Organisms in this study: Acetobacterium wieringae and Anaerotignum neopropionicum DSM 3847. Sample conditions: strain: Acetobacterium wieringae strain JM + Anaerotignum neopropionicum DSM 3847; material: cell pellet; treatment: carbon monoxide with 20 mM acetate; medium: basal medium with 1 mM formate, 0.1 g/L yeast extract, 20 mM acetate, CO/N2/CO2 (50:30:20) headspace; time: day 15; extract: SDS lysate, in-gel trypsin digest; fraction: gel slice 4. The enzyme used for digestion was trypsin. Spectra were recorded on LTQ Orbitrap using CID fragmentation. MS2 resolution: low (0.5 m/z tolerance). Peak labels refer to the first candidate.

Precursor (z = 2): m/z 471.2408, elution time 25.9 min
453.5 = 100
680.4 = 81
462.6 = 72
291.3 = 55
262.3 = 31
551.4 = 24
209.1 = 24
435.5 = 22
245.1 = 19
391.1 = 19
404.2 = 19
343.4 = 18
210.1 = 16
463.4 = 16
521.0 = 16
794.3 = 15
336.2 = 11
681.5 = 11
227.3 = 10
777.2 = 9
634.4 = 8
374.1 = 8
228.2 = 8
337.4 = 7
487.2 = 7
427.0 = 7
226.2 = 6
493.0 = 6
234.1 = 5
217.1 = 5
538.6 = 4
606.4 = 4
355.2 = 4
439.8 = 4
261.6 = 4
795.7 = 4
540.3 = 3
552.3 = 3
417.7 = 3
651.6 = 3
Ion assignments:
* 291.3 = y3 +GSK
* 404.2 = y4 +I
* 551.4 = y5 +F
* 680.4 = y6 +E
* 794.3 = y7 +N
* 262.3 = b2 +FN
* 391.1 = b3 +E
* 217.1 = y2-NH3
* 245.1 = b2-NH3
* 374.1 = b3-NH3
* 634.4 = b5-NH3
* 462.6 = prec-H2O 2+
* 552.3 = y5 13C
* 681.5 = y6 13C
Candidate peptides: {"FNEFIGSK": "very high, 99%"}
Theoretical neutral mass: 940.4654 Da; Precursor mass error: +1.7 ppm; Matched intensity: 54%; Bond coverage: 5 of 7; From protein: 6,7-dimethyl-8-ribityllumazine synthase (ribH, A0A1F2PIK7); Residues: 22-29; Species: Acetobacterium wieringae; Observed mass: 940.467 Da